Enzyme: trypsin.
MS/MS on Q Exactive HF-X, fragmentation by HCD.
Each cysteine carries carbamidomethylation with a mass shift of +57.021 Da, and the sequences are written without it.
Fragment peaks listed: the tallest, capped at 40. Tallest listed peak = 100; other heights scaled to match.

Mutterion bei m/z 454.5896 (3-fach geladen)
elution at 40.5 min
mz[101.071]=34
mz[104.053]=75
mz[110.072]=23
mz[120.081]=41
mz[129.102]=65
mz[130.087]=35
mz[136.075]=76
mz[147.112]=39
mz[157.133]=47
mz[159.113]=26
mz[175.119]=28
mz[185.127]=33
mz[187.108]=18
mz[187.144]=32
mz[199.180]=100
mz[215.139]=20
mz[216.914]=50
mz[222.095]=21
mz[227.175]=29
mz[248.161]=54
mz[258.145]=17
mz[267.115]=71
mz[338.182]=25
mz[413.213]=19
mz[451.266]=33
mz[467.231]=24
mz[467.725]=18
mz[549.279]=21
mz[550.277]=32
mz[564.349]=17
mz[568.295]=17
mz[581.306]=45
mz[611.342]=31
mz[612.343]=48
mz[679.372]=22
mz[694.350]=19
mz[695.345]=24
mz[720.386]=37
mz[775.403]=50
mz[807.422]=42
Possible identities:
  LIALQQNPAHEK (prob. 0.90)
PTMs: none | Calculated monoisotopic mass: 1360.7463 Da | Precursor mass error: +0.5 ppm | Intensity explained: 32% | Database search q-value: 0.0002
Labelled peaks:
imm(Q): 101.071
imm(H): 110.072
y1-H2O: 129.102
y1-NH3: 130.087
y1: 147.112
a2: 199.180
b2: 227.175
y2-H2O: 258.145
y3: 413.213
y8-NH3++: 467.725
y10++: 568.295
y5: 581.306
y6: 695.345